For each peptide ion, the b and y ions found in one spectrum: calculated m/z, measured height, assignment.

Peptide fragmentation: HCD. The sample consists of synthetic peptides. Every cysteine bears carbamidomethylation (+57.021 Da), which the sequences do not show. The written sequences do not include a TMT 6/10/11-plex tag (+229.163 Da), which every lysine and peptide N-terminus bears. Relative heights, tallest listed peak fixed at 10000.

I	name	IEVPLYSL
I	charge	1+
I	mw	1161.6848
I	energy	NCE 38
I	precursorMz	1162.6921
| ProductMz | I | annotation |
| --- | --- | --- |
| 219.134 | 200 | y2 |
| 343.254 | 2000 | b1 |
| 382.197 | 100 | y3 |
| 472.297 | 10000 | b2 |
| 571.365 | 2200 | b3 |
| 592.334 | 100 | y5 |
| 668.418 | 500 | b4 |
| 781.502 | 400 | b5 |
END

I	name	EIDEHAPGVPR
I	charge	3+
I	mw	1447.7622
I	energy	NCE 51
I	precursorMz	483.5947
| ProductMz | I | annotation |
| --- | --- | --- |
| 175.119 | 1899 | y1 |
| 263.161 | 200 | y5++ |
| 272.172 | 2000 | y2 |
| 359.213 | 4900 | b1 |
| 371.240 | 200 | y3 |
| 428.262 | 1500 | y4 |
| 472.297 | 1600 | b2 |
| 525.314 | 2600 | y5 |
| 587.324 | 10000 | b3 |
| 596.352 | 500 | y6 |
| 716.366 | 1600 | b4 |
END

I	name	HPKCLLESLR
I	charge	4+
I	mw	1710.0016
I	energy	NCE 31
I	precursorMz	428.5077
| ProductMz | I | annotation |
| --- | --- | --- |
| 175.119 | 3804 | y1 |
| 184.118 | 1631 | b1++ |
| 274.518 | 1957 | b3+++ |
| 288.203 | 870 | y2 |
| 309.184 | 217 | y5++ |
| 327.862 | 9346 | b4+++ |
| 365.556 | 3152 | b5+++ |
| 367.229 | 7500 | b1 |
| 375.235 | 4021 | y3 |
| 403.251 | 435 | b6+++ |
| 411.274 | 4456 | b3++ |
| 448.934 | 652 | y9+++ |
| 491.289 | 5107 | b4++ |
| 504.278 | 10000 | y4 |
| 512.971 | 217 | b9+++ |
| 547.831 | 3804 | b5++ |
| 604.373 | 870 | b6++ |
| 617.362 | 7500 | y5 |
| 624.371 | 870 | y8++ |
| 672.897 | 1631 | y9++ |
| 730.446 | 1522 | y6 |
| 890.476 | 1522 | y7 |
END

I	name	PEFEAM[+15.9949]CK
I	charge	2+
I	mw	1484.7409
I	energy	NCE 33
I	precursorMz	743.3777
| ProductMz | I | annotation |
| --- | --- | --- |
| 327.223 | 200 | b1 |
| 376.276 | 5200 | y1 |
| 456.266 | 10000 | b2 |
| 536.306 | 4199 | y2 |
| 603.334 | 3601 | b3 |
| 683.342 | 1100 | y3 |
| 732.377 | 7300 | b4 |
| 754.379 | 1899 | y4 |
| 803.414 | 3601 | b5 |
| 883.422 | 900 | y5 |
| 950.449 | 600 | b6 |
| 1030.490 | 1000 | y6 |
| 1110.480 | 300 | b7 |
| 1159.532 | 300 | y7 |
END

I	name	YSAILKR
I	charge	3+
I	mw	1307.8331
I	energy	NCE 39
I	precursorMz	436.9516
| ProductMz | I | annotation |
| --- | --- | --- |
| 175.119 | 10000 | y1 |
| 266.692 | 333 | y2++ |
| 323.234 | 555 | y3++ |
| 379.776 | 333 | y4++ |
| 393.234 | 1777 | b1 |
| 415.295 | 667 | y5++ |
| 458.811 | 2778 | y6++ |
| 480.266 | 3445 | b2 |
| 532.377 | 222 | y2 |
| 551.303 | 8442 | b3 |
| 567.868 | 4221 | b6++ |
| 645.461 | 222 | y3 |
| 664.387 | 3555 | b4 |
| 758.545 | 222 | y4 |
| 777.471 | 1111 | b5 |
| 829.582 | 111 | y5 |
| 916.614 | 555 | y6 |
END

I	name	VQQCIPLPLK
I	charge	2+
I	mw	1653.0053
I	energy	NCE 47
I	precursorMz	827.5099
| ProductMz | I | annotation |
| --- | --- | --- |
| 329.239 | 7598 | b1 |
| 376.276 | 7402 | y1 |
| 457.297 | 6699 | b2 |
| 489.360 | 1500 | y2 |
| 585.356 | 5400 | b3 |
| 586.413 | 10000 | y3 |
| 699.497 | 800 | y4 |
| 745.386 | 6699 | b4 |
| 796.549 | 1400 | y5 |
| 858.471 | 1899 | b5 |
| 955.523 | 300 | b6 |
END

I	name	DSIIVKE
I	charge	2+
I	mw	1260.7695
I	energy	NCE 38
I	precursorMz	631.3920
| ProductMz | I | annotation |
| --- | --- | --- |
| 345.197 | 7798 | b1 |
| 432.229 | 5601 | b2 |
| 505.318 | 6899 | y2 |
| 545.313 | 9600 | b3 |
| 557.865 | 5200 | b6++ |
| 604.387 | 6499 | y3 |
| 658.397 | 10000 | b4 |
| 717.471 | 5200 | y4 |
| 757.466 | 6099 | b5 |
| 830.555 | 1400 | y5 |
| 917.587 | 3401 | y6 |
END

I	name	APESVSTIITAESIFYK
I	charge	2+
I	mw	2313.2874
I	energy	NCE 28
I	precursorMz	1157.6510
| ProductMz | I | annotation |
| --- | --- | --- |
| 301.207 | 10000 | b1 |
| 376.276 | 3701 | y1 |
| 527.303 | 2600 | b3 |
| 539.339 | 3101 | y2 |
| 614.335 | 1500 | b4 |
| 686.407 | 5698 | y3 |
| 713.403 | 3799 | b5 |
| 799.492 | 1100 | y4 |
| 800.435 | 1100 | b6 |
| 801.453 | 500 | y12++ |
| 886.524 | 3000 | y5 |
| 901.483 | 1700 | b7 |
| 1007.551 | 3701 | y16++ |
| 1014.567 | 4099 | b8 |
| 1015.566 | 2900 | y6 |
| 1086.603 | 1400 | y7 |
| 1127.651 | 3899 | b9 |
| 1187.651 | 4399 | y8 |
| 1228.699 | 1600 | b10 |
| 1299.736 | 900 | b11 |
| 1300.735 | 4800 | y9 |
| 1413.819 | 1000 | y10 |
| 1428.778 | 1700 | b12 |
| 1514.867 | 1200 | y11 |
| 1601.899 | 2400 | y12 |
| 1775.963 | 700 | b15 |
| 1787.999 | 600 | y14 |
END

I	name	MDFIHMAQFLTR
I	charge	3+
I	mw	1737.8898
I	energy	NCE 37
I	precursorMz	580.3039
| ProductMz | I | annotation |
| --- | --- | --- |
| 175.119 | 1200 | y1 |
| 276.167 | 300 | y2 |
| 361.211 | 300 | b1 |
| 389.251 | 400 | y3 |
| 437.228 | 3999 | b5++ |
| 476.238 | 4399 | b2 |
| 502.261 | 1400 | y8++ |
| 502.748 | 1200 | b6++ |
| 536.319 | 1200 | y4 |
| 538.267 | 700 | b7++ |
| 602.296 | 700 | b8++ |
| 623.306 | 7300 | b3 |
| 664.378 | 1899 | y5 |
| 675.830 | 200 | b9++ |
| 735.415 | 6299 | y6 |
| 736.390 | 10000 | b4 |
| 866.455 | 5498 | y7 |
| 873.449 | 400 | b5 |
| 1003.514 | 1300 | y8 |
END

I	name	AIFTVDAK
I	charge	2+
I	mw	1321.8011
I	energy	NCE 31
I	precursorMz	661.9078
| ProductMz | I | annotation |
| --- | --- | --- |
| 301.207 | 700 | b1 |
| 376.276 | 300 | y1 |
| 414.291 | 800 | b2 |
| 447.313 | 1600 | y2 |
| 561.360 | 400 | b3 |
| 562.340 | 400 | y3 |
| 661.408 | 5400 | y4 |
| 662.407 | 10000 | b4 |
| 761.476 | 200 | b5 |
| 762.456 | 600 | y5 |
| 876.503 | 1400 | b6 |
| 909.524 | 900 | y6 |
| 947.540 | 100 | b7 |
| 1022.608 | 500 | y7 |
END

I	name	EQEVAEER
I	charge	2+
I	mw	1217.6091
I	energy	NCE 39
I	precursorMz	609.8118
| ProductMz | I | annotation |
| --- | --- | --- |
| 175.119 | 7202 | y1 |
| 304.162 | 10000 | y2 |
| 359.213 | 2400 | b1 |
| 487.271 | 1200 | b2 |
| 603.310 | 1500 | y5 |
| 616.314 | 5498 | b3 |
| 715.382 | 3899 | b4 |
| 786.419 | 4099 | b5 |
| 860.411 | 1000 | y7 |
| 915.462 | 4399 | b6 |
| 1044.505 | 1700 | b7 |
END

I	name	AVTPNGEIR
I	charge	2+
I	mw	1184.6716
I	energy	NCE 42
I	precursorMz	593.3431
| ProductMz | I | annotation |
| --- | --- | --- |
| 175.119 | 5200 | y1 |
| 288.203 | 7700 | y2 |
| 301.207 | 4700 | b1 |
| 400.276 | 4399 | b2 |
| 417.246 | 200 | y3 |
| 474.267 | 10000 | y4 |
| 501.323 | 5200 | b3 |
| 685.363 | 300 | y6 |
| 712.419 | 200 | b5 |
| 786.410 | 100 | y7 |
| 885.479 | 200 | y8 |
| 898.483 | 400 | b7 |
END

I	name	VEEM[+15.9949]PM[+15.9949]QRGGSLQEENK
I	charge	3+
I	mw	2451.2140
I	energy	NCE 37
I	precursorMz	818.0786
| ProductMz | I | annotation |
| --- | --- | --- |
| 329.239 | 6699 | b1 |
| 376.276 | 5298 | y1 |
| 458.281 | 8599 | b2 |
| 490.319 | 4900 | y2 |
| 587.324 | 10000 | b3 |
| 619.361 | 4099 | y3 |
| 673.865 | 600 | y10++ |
| 734.359 | 2500 | b4 |
| 737.894 | 1600 | y11++ |
| 748.404 | 4399 | y4 |
| 876.462 | 2300 | y5 |
| 933.456 | 700 | y14++ |
| 1190.621 | 3799 | y9 |
END

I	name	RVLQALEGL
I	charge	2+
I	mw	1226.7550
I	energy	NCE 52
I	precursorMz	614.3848
| ProductMz | I | annotation |
| --- | --- | --- |
| 132.102 | 6499 | y1 |
| 189.123 | 3000 | y2 |
| 363.745 | 10000 | b4++ |
| 386.271 | 4500 | b1 |
| 399.263 | 1899 | b5++ |
| 455.805 | 300 | b6++ |
| 485.340 | 1100 | b2 |
| 598.424 | 4700 | b3 |
| 726.482 | 4900 | b4 |
| 797.519 | 1400 | b5 |
END